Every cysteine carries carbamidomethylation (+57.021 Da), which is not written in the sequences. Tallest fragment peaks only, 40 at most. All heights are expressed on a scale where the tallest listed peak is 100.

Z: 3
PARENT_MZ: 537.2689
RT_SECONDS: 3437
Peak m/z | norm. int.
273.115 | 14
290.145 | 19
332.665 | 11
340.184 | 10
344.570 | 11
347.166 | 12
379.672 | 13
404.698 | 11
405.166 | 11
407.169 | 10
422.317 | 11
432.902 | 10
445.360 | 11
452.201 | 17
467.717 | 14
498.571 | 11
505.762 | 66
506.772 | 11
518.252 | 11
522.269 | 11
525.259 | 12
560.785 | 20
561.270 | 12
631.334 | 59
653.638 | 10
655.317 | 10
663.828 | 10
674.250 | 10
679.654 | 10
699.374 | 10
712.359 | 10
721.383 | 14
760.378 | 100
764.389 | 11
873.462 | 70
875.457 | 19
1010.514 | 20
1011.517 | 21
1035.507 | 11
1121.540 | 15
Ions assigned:
* 273.12 = y_2-NH3
* 290.15 = y_2
* 405.17 = y_3
* 452.20 = WQH internal
* 505.76 = y_8^2+
* 518.25 = y_4
* 560.79 = y_9-H2O^2+
* 561.27 = y_9-NH3^2+
* 631.33 = y_5
* 712.36 = y_11^2+
* 760.38 = y_6
* 873.46 = y_7
* 1010.51 = y_8
* 1011.52 = y_8 isotope
* 1121.54 = y_9-NH3
Peptide call: WVWQHLELIDDR
Est. probability: 99%
Mods: none
Elemental formula: C75H108N20O20
Monoisotopic mass: 1608.8049 Da
Error: -12.4 ppm
Cleavages seen: 8 of 11
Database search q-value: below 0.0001
Precursor neutral mass: 1608.785 Da
Residues the ladder does not order: V2-Q4, D11-R12

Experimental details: The sample: organism: Macaca fascicularis; material: sperm. For digestion, trypsin was used. The measurements were made on timsTOF Pro.